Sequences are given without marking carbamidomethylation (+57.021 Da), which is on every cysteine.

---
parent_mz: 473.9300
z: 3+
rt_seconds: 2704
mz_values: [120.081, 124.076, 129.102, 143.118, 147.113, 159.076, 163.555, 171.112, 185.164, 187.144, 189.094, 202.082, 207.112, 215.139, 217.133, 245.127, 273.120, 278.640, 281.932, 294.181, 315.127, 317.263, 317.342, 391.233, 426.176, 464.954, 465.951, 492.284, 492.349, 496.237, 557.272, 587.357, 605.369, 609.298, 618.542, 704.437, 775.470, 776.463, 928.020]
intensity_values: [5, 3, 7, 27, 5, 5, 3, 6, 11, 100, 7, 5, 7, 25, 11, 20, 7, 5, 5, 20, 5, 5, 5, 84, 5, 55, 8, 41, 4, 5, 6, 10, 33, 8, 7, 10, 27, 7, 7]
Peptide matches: {"TITGNSAAVITPFK": 0.99}
PTMs: none; Chemical formula: C64H106N16O20; Precursor error: -6.2 ppm; Protein: Nucleolar and spindle-associated protein 1 (NUSAP1, Q9BXS6); Protein positions: 328-341; Organism: Homo sapiens; Neutral mass: 1418.768 Da; Residues the ladder does not order: T1-I2, T3-A7
Assigned peaks: imm(F) (120.08), y1-H2O (129.10), internal AV-CO (143.12), y1 (147.11), internal TG (159.08), internal AV (171.11), a2 (187.14), internal NS (202.08), b2 (215.14), internal PF-CO (217.13), internal PF (245.13), internal TGN (273.12), y2 (294.18), y3 (391.23), y4 (492.28), y5-H2O (587.36), y5 (605.37), y6 (704.44), y7 (775.47)

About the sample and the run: Origin (species): Homo sapiens. The protease used was trypsin. Precursors were fragmented using HCD.